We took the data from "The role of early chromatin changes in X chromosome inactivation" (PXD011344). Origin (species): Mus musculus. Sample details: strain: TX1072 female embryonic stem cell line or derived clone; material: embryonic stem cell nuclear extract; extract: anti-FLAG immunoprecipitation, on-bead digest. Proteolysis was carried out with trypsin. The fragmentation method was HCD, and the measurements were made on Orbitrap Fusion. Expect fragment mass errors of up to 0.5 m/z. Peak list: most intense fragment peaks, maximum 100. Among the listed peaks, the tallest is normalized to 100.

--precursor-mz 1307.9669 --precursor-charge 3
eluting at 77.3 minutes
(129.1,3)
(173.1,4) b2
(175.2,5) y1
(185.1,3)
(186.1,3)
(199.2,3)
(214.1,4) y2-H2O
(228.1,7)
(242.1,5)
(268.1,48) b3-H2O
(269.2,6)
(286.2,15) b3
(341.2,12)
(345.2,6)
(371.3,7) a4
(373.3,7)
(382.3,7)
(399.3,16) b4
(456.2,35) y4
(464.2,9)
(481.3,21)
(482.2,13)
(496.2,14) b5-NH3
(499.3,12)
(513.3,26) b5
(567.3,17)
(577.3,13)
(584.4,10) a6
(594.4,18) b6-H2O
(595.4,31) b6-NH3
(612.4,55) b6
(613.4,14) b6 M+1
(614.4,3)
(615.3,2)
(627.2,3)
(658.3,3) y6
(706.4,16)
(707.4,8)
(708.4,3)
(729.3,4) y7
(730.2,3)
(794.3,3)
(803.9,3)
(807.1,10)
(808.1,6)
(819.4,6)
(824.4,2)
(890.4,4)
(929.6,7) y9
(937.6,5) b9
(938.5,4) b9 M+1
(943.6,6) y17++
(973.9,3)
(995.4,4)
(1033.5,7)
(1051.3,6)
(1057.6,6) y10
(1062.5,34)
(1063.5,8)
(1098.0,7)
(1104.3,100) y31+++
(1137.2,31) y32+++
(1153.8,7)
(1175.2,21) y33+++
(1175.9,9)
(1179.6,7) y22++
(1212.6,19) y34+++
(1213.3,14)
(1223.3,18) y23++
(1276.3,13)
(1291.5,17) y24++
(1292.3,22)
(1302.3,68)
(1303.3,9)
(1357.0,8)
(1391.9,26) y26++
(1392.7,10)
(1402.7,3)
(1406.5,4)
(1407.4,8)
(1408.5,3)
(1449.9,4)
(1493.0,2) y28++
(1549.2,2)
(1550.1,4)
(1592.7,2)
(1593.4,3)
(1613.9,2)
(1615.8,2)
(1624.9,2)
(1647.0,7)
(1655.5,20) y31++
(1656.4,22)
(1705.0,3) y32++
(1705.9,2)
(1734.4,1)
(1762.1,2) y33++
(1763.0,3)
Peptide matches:
  ATLLNVPDLSDSIHSANASERDDISEIQSLASDHSGR with an M+1 precursor, probability 0.90
Modifications: none
Monoisotopic mass: 3919.8784 Da
Matched intensity: 54%
Residues the ladder does not order: A1-T2, P7-L9, S10-D11, S12-I13, A16-E20, R21-I27, S29-L30, S32-D33, H34-G36